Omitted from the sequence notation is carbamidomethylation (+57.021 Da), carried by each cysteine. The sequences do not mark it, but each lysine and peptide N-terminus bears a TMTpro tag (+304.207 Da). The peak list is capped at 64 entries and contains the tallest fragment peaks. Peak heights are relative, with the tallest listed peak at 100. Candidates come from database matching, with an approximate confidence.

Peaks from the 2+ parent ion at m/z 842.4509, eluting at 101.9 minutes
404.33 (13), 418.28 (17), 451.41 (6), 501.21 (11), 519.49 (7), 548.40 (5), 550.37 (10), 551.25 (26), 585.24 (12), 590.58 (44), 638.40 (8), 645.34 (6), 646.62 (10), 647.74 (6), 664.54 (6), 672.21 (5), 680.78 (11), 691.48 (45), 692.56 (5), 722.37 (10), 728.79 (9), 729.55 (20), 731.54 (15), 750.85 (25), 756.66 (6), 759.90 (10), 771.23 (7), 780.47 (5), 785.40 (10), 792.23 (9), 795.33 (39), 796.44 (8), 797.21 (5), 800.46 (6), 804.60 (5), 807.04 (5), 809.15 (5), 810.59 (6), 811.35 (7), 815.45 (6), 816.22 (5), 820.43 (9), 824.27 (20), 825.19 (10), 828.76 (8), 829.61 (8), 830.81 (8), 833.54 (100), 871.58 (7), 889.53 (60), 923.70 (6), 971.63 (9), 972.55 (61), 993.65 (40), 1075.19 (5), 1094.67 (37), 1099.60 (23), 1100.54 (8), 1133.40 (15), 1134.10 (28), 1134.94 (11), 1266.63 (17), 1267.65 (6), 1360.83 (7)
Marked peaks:
- y6, 585.24
- y8 +PL, 795.33
- y10 +PT, 993.65
- y11 +T, 1094.67
- y13 +TA, 1266.63
- b1 +L, 418.28
- b2 +T, 519.49
- b3 +A, 590.58
- b4 +T, 691.48
- b6 +PT, 889.53
- b8 +PL, 1099.60
- b11 +GGM(ox), 1360.83
- b2-H2O, 501.21
- b6-H2O, 871.58
- p-H2O++, 833.54
- b4 M+1, 692.56
- y8 M+1, 796.44
- b8 M+1, 1100.54
- y13 M+1, 1267.65
Assignment: LTATPTPLGGM(ox)TGF
Confidence: 0.99
Formula: C69[13C]7H123N15[15N]2O23S
Precursor mass error: -0.1 ppm
Cleavages seen: 7 of 13
Protein: Splicing factor 3B subunit 1 (SF3B1, O75533)
Residues: 431-444
Species: Homo sapiens
Precursor neutral mass: 1682.887 Da
Termini: one end was not made by the enzyme
Order not fixed by the main ion series: P5-T6, P7-L8, G9-M11, T12-F14

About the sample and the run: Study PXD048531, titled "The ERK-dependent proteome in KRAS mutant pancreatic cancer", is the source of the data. organism=Homo sapiens. The study maps ERK-dependent protein and phosphosite changes in KRAS mutant pancreatic cancer cell lines treated with the selective ERK1/2 inhibitor SCH772984 or DMSO for 1 and 24 h. Each cell line forms one TMTpro 16-plex set (quadruplicates per condition and time), fractionated by high-pH reversed phase and analysed for global proteome and Fe-NTA/TiO2-enriched phosphoproteome. Sample details: material: cultured cells; health: pancreatic ductal adenocarcinoma (KRAS mutant); extract: total peptides (global proteome); multiplexed conditions: SCH772984 1 uM vs vehicle (DMSO), 1 h and 24 h; fraction: 16. Protein digestion was performed with trypsin. Spectra from Orbitrap Fusion Lumos, fragmentation method CID. Expect fragment mass errors of up to 0.5 m/z.